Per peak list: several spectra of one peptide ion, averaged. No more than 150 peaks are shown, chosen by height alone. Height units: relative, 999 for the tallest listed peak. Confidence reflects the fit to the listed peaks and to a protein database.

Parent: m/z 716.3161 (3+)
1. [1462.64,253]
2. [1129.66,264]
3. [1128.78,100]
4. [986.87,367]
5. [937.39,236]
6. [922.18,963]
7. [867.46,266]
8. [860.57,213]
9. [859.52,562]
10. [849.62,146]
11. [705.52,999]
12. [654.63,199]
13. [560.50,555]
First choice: [iTRAQ8plex]-GGNDGC[Carbamidomethyl]YTC[Carbamidomethyl]GDVGHFAR, 0.90
Modified residues: an iTRAQ 8-plex tag on the N-terminus, carbamidomethylation on C6 and carbamidomethylation on C9
Molecular formula: C81[13C]7H131N28[15N]O30S2
Calculated mass: 2145.9263 Da
Bond coverage: 4 of 16
Taxon: Arabidopsis thaliana
Order taken from the database: G1-G5, C6-Y7, C9-A16
Assignments:
  560.50 y10^2+
  705.52 b5
  1129.66 b8 +C[Carbamidomethyl]YT
  986.87 b16^2+

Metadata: Source species: Arabidopsis thaliana. The fragmentation method was CID. Fragments were measured at unit resolution, so match them within 0.5 m/z.